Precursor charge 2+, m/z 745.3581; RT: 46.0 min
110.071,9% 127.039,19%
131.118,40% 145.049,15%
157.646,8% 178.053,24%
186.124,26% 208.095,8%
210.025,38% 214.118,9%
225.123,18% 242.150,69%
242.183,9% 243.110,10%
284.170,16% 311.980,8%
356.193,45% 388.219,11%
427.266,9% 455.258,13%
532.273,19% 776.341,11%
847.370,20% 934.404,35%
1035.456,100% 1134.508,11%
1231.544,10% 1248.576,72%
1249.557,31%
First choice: LQNVTSAEDGSGPSK
Assignment confidence: firm, 99%
Other possibilities: none close
Mods: none | Calculated monoisotopic mass: 1488.7056 Da | Explained intensity: 69% | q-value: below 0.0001 | Neutral mass: 1488.702 Da
Identified fragments: 186.124 = internal NV-CO; 214.118 = internal NV; 225.123 = b2-NH3; 242.150 = b2; 243.110 = internal QN; 356.193 = b3; 388.219 = y4; 427.266 = a4; 455.258 = b4; 532.273 = y6; 776.341 = y8; 847.370 = y9; 934.404 = y10; 1035.456 = y11; 1134.508 = y12; 1231.544 = y13-NH3; 1248.576 = y13

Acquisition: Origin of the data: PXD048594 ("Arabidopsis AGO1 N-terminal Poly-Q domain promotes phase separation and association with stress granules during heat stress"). Material from Arabidopsis thaliana was analysed. Conditions of this sample: material: seedlings, GFP immunoprecipitate. The peptides result from digestion with trypsin. Which instrument? Q Exactive Plus.